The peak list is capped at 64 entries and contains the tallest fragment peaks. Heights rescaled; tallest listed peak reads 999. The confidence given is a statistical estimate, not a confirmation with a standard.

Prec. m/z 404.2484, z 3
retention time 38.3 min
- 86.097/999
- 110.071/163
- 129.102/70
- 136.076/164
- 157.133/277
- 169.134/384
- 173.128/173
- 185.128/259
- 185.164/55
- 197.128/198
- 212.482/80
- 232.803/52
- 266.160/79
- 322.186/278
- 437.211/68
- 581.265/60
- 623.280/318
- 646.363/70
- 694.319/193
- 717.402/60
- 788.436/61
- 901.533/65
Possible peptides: {"LPVIAAYAHKK": "90%"}
Mods: none | Error: -0.0 ppm | Intensity explained: 40% | Bonds covered: 4 of 10 | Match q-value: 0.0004 | Neutral mass: 1209.723 Da | Residues whose order the peaks leave open: L1-V3, Y7-K11
Annotation:
mz,ion
646.363,y(5)
717.402,y(6)
788.436,y(7)
901.533,y(8)
129.102,y(1)-H2O
86.097,immonium L/I
110.071,immonium H
136.076,immonium Y

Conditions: Species: Microbacterium sp. Recorded for this sample: strain: Viu2A. The peptides come from proteins digested with trypsin. Data acquired on Q Exactive HF.